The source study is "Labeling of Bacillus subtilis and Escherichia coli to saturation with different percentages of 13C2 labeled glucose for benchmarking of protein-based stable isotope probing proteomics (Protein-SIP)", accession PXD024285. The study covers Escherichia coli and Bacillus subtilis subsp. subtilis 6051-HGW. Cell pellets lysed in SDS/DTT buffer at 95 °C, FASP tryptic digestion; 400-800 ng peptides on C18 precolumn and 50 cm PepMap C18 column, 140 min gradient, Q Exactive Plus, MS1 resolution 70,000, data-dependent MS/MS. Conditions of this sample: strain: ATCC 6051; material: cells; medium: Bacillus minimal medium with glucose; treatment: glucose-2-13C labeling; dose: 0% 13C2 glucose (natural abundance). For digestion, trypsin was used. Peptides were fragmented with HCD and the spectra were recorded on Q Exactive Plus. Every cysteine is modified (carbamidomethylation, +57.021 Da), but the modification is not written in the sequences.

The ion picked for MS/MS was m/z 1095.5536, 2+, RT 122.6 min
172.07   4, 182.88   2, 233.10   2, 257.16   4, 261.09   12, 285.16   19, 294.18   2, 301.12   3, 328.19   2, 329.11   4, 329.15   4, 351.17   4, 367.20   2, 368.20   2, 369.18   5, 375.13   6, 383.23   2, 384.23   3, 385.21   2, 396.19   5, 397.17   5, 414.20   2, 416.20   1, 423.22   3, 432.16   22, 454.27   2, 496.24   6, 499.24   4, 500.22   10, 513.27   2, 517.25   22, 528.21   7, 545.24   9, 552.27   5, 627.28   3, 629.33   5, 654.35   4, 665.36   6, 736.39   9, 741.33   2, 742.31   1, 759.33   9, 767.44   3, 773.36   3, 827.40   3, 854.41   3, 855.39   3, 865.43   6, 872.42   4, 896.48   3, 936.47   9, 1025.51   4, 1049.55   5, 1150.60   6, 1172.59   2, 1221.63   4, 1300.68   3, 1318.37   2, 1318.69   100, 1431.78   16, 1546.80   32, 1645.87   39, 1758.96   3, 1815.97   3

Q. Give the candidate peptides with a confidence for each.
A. MENGIVDLPATLAEALEEFK
Confidence in the match: 0.99

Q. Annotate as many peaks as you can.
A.
y2	294.18
y3	423.22
y4	552.27
y5	665.36
y6	736.39
y7	865.43
y8	936.47
y9	1049.55
y10	1150.60
y12	1318.69
y13	1431.78
y14	1546.80
y15	1645.87
y16	1758.96
y17	1815.97
b2	261.09
b3	375.13
b4	432.16
b5	545.24
b7	759.33
b8	872.42
y12-H2O	1300.68
b5-NH3	528.21
b6-NH3	627.28
b7-H2O	741.33
b7-NH3	742.31
b8-H2O	854.41
b8-NH3	855.39
a2	233.10
a5	517.25
int(NG)	172.07
int(NGI)	285.16
int(ENG)	301.12
int(IVD)	328.19
int(LPAT)	383.23
int(NGIV)	384.23
int(GIVD)	385.21
int(ENGI)	414.20
int(PATLA)	454.27

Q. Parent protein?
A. Glutamine synthetase (glnA, P12425, Bacillus subtilis), residues 381 to 400.